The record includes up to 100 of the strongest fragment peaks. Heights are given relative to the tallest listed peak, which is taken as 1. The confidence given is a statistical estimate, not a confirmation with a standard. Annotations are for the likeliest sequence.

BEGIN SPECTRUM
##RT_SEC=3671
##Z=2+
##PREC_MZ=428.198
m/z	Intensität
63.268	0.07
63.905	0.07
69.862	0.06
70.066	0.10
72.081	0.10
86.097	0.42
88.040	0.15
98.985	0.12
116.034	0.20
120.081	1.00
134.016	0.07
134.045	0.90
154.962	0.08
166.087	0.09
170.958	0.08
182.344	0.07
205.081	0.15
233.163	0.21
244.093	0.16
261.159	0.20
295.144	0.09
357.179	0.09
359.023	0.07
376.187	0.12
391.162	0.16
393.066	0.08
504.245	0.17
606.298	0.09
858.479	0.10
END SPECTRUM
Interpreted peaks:
86.10	L/I immonium
88.04	D immonium
116.03	y1-H2O+
120.08	F immonium
134.05	y1+
205.08	y2+
233.16	a2+
244.09	int. DQ
261.16	b2+
357.18	int. LDQ
376.19	b3+
391.16	int. DQF
504.25	b4+
Top hit: FLDQFAD
Confidence: very strong, 99%
Molecular formula: C40H54N8O13 | Monoisotopic mass: 854.3810 Da | Bond coverage: 5 of 6 | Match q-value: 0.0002 | Protein: Esterase OVCA2 (OVCA2, Q3SZ07) | Neutral mass: 854.381 Da

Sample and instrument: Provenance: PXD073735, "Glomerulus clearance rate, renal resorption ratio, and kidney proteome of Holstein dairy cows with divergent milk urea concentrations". The material is from Bos taurus. The sample: strain: German Holstein; material: kidney cortex and medulla; medium: total mixed ration, 15% crude protein. The digestion used trypsin. Mass spectrometer used: Q Exactive HF.